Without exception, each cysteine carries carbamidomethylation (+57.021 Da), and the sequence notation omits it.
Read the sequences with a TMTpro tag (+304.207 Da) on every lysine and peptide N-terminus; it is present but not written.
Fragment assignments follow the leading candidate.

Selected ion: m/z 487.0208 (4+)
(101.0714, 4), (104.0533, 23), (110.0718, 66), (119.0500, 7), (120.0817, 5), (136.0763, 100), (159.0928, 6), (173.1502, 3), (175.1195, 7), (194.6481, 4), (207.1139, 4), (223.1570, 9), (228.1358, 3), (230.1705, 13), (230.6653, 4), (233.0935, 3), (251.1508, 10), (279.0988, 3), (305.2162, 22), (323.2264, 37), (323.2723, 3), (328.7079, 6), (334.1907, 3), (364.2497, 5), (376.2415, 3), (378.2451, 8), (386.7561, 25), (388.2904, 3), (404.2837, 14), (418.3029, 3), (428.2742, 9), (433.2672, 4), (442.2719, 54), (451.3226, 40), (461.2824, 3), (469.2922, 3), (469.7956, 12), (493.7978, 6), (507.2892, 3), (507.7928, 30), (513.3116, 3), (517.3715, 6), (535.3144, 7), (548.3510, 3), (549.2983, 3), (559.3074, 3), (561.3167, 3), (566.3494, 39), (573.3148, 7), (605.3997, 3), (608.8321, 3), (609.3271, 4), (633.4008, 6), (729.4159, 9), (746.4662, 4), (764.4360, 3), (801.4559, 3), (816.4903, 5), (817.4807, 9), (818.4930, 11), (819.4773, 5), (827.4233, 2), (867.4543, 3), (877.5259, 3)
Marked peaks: 451.3226 -> y1 +K, 566.3494 -> y2 +D, 729.4159 -> y3 +Y, 442.2719 -> b1 +H, 328.7079 -> b3++ +LT, 378.2451 -> b4++ +V, 507.7928 -> b6++ +QM, 573.3148 -> b7++ +M, 608.8321 -> b8++ +A, 433.2672 -> b5-H2O++, 228.1358 -> internal VQ, 279.0988 -> internal YD, 101.0714 -> Q immonium, 104.0533 -> M immonium, 110.0718 -> H immonium, 136.0763 -> Y immonium, 305.2162 -> cleaved tag
Best match: HLTVQMMAYDK
Estimated confidence: very strong
Calculated mass: 1944.0458 Da
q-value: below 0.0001
Protein: Voltage-dependent L-type calcium channel subunit beta-3 (Cacnb3, P54285)
Protein positions: 314-324
Taxon: Mus musculus
Order not shown by the fragments: L2-T3, Q5-M6

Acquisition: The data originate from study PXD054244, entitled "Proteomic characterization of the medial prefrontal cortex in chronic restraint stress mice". The sample derives from Mus musculus. Sample conditions: material: medial prefrontal cortex. Proteins were proteolysed with trypsin. What were the spectra measured on? Orbitrap Fusion Lumos.